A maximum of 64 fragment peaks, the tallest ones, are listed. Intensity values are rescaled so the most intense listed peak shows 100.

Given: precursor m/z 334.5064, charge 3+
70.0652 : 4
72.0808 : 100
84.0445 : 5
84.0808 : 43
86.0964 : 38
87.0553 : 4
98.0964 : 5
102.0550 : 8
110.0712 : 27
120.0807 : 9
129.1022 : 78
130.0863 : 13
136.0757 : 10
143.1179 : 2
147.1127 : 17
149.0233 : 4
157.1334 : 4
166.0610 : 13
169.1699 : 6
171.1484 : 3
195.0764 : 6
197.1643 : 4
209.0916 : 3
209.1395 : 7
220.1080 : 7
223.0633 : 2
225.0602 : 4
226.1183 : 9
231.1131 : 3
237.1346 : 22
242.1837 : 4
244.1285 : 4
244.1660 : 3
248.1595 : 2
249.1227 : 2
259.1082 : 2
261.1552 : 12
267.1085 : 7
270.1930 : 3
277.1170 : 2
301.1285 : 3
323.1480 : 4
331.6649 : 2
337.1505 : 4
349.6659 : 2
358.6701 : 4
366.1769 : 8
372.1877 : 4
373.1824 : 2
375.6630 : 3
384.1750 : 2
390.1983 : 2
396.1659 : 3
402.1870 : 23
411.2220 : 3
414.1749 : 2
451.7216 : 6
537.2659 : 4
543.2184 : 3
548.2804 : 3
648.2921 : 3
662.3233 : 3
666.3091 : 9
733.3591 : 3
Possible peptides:
#1 VVHEFENK | 99%
Mods: none
Elemental formula: C45H68N12O14
Precursor mass error: -0.4 ppm
Matched intensity: 64%
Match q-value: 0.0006
Observed mass: 1000.497 Da
Stretches of unproven order: none
Peak annotations:
* 147.11 = y_1
* 261.16 = y_2
* 390.20 = y_3
* 537.27 = y_4
* 666.31 = y_5
* 402.19 = y_6²⁺
* 451.72 = y_7²⁺
* 129.10 = y_1-H2O
* 130.09 = y_1-NH3
* 244.13 = y_2-NH3
* 372.19 = y_3-H2O
* 648.29 = y_5-H2O
* 171.15 = a_2
* 366.18 = int VHE
* 396.17 = int HEF-H2O
* 414.17 = int HEF
* 543.22 = int HEFE
* 72.08 = imm(V)
* 84.04 = imm(E-H2O)
* 84.08 = imm(K-NH3)
* 87.06 = imm(N)
* 102.06 = imm(E)
* 110.07 = imm(H)
* 120.08 = imm(F)

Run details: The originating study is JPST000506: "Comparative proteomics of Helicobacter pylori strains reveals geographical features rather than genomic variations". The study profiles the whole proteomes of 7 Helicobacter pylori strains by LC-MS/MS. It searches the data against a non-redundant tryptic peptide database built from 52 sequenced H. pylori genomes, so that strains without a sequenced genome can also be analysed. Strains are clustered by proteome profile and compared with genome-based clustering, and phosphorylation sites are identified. The proteins underwent trypsin digestion.